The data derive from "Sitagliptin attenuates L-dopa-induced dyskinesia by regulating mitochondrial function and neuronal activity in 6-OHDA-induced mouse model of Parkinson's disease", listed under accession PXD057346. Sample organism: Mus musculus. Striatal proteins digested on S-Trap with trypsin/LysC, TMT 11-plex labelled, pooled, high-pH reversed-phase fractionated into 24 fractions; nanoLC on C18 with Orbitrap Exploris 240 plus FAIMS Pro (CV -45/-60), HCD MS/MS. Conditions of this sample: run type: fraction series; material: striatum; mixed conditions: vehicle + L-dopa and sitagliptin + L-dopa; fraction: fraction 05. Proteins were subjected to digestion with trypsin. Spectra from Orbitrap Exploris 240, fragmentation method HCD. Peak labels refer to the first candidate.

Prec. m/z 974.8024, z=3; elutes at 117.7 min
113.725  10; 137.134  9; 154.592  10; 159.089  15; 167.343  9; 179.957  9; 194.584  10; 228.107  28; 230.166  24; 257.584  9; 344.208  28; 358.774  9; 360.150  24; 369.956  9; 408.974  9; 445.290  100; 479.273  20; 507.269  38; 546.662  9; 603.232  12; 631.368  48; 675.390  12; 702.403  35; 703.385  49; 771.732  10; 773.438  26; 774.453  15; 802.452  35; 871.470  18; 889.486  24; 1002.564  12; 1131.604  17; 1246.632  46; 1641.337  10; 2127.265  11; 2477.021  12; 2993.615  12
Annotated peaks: y2 (445.290), y3 (631.368), y4 (702.403), y5 (773.438), b1 (344.208), b2 (507.269), b4 (703.385), b5 (802.452), b6 (889.486), b7 (1002.564), b8 (1131.604), b9 (1246.632), b6-H2O (871.470), a2 (479.273), a4 (675.390), internal-DPF (360.150), internal-PFDQD (603.232), immonium W (159.089), whole tag (230.166)
Proposed sequence: (tmt)-NYPVVSIEDPFDQDDWAAWS(-h2o)K(tmt)
Estimated confidence: probable, 90%
Modifications: a TMT 6/10/11-plex tag on the N-terminus, dehydration on S20 and a TMT 6/10/11-plex tag on K21; Monoisotopic mass: 2921.4278 Da; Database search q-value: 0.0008; Taxon: Mus musculus